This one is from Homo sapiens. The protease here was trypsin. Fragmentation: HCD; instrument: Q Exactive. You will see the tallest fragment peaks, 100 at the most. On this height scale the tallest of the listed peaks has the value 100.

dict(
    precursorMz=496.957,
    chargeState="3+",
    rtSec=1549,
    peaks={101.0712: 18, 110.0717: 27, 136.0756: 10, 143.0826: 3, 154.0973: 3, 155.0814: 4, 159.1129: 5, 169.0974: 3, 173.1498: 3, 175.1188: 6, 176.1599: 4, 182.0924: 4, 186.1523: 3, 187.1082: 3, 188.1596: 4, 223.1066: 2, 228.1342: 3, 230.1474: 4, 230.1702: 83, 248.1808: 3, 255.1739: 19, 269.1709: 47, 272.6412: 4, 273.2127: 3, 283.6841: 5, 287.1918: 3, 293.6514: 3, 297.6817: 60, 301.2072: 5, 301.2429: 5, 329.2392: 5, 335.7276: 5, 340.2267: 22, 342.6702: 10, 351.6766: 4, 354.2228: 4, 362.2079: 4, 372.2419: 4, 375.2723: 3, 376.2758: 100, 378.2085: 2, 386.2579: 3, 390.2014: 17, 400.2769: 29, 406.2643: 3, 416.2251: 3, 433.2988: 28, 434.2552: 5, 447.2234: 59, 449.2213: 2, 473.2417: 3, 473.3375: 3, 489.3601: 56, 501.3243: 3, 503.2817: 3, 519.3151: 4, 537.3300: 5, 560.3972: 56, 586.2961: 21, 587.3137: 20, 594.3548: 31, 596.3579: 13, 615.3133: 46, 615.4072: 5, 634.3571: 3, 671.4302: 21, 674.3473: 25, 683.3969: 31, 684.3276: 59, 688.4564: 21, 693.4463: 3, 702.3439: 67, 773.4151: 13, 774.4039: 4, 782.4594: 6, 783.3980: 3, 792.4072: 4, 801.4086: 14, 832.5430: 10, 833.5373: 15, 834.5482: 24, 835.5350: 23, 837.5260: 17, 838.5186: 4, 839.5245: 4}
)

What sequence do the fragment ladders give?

The neutral mass calculated from the precursor m/z 496.957 and charge 3+ is 1487.849 Da.

y fragments, read from the C-terminus, starting with one water and one proton (19.018):
y1 376.2758: +357.2580 = K(+229.16)
y2 489.3601: +113.0843 = L/I
y3 560.3972: +71.0371 = A
y4 688.4564: +128.0592 = Q
Going from the last y ion to the whole peptide (MH+): 800.40 = a stretch that the mass alone does not identify

b series, reading in from the N-terminus, initial value a proton (1.007):
b1 390.2014: +389.1941 = C(+57.02) with the terminal +229.16
b2 447.2234: +57.0220 = G
b4 615.3133: +168.0899 = perhaps A + P (order unknown)
b5 702.3439: +87.0306 = S
b6 801.4086: +99.0647 = V

These steps get as far as [TMT6plex]-C[Carbamidomethyl]G<168.0899>SVQALK[TMT6plex], leaving the gaps open. L stands for leucine or isoleucine, which have the same mass.

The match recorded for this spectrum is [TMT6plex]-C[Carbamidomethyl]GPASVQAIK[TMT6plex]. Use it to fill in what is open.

Gap 168.0899 -> PA (168.090)
Whole peptide: calculated 1487.854 Da, measured 1487.849.

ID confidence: 0.99
Explained peaks: y1 376.2758, y2 489.3601, y3 560.3972, y4 688.4564, b1 390.2014, b2 447.2234, b4 615.3133, b5 702.3439, b6 801.4086, y4-NH3 671.4302, b5-H2O 684.3276, b6-H2O 783.3980, a1 362.2079, a4 587.3137, a5 674.3473, a6 773.4151, int GP 155.0814, int SV-CO 159.1129, int PA 169.0974, int SV 187.1082, int VQ 228.1342, imm(Q) 101.0712, whole tag 230.1702